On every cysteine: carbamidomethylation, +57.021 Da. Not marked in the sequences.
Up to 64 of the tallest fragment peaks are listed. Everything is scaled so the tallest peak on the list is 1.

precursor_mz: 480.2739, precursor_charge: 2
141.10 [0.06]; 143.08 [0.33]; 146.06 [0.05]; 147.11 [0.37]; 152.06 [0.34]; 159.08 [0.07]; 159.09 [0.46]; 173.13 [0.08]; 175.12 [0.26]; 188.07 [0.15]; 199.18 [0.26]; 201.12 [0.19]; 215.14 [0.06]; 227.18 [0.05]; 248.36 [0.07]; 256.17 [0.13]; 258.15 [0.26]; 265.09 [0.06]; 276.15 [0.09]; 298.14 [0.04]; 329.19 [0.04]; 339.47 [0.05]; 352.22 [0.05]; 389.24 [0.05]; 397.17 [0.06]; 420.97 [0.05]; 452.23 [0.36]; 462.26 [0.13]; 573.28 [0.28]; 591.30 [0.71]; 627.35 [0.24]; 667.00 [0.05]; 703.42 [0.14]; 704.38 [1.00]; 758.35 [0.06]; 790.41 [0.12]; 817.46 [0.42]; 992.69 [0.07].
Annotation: 143.08 -> b2; 147.11 -> y1; 199.18 -> internal-IL-CO; 227.18 -> internal-IL; 256.17 -> b3; 258.15 -> y2-H2O; 276.15 -> y2; 462.26 -> y4; 573.28 -> y5-H2O; 591.30 -> y5; 704.38 -> y6; 817.46 -> y7
Ranked matches:
#1 AAILESVEK (99%)
Calculated monoisotopic mass: 958.5335 Da; Matched intensity: 56%; Backbone bonds with an ion: 6 of 8; Source protein: Serine/threonine-protein kinase par-1 (par-1, Q9TW45); Residues: 460-468; Species: Caenorhabditis elegans; Stretches of unproven order: S6-V7

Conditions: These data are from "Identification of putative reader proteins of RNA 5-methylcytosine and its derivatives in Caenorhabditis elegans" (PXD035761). The sample was sourced from Caenorhabditis elegans. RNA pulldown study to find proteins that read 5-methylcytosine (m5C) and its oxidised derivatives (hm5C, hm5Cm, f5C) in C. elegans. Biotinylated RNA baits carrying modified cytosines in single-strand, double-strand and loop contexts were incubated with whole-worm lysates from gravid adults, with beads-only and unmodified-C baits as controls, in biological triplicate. Conditions of this sample: material: whole worm lysate, RNA bait pulldown; time: gravid adult; medium: NGM plates with E. coli HB101. Protein digestion was performed with trypsin. Acquired on Q Exactive. Where isotope peaks gave a fragment's charge, it was converted to its singly charged m/z.